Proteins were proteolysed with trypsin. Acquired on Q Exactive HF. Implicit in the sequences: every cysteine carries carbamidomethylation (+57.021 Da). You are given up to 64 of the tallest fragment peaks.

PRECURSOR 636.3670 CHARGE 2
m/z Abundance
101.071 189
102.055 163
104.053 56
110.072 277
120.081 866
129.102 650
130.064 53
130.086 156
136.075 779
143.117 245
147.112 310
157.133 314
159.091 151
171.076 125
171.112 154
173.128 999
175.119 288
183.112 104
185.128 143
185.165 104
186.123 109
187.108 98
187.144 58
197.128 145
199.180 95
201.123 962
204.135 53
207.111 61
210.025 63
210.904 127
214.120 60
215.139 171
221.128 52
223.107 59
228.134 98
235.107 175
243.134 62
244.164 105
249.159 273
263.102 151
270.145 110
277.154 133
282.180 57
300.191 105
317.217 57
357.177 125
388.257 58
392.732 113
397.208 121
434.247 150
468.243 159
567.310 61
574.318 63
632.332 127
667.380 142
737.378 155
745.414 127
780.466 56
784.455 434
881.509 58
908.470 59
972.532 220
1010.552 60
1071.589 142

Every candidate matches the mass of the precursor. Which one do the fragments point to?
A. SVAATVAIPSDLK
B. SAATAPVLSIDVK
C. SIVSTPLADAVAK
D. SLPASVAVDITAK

C

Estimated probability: 0.99
Explained peaks:
| m/z | ion |
|---|---|
| 129.102 | y1-H2O |
| 130.086 | y1-NH3 |
| 147.112 | y1 |
| 173.128 | a2 |
| 183.112 | b2-H2O |
| 201.123 | b2 |
| 282.180 | b3-H2O |
| 300.191 | b3 |
| 317.217 | y3 |
| 357.177 | int ADAV |
| 388.257 | y4 |
| 392.732 | y8(2+) |
| 397.208 | int PLAD |
| 434.247 | y9-H2O(2+) |
| 468.243 | int PLADA |
| 567.310 | b6-H2O |
| 574.318 | y6 |
| 784.455 | y8 |
| 972.532 | y10 |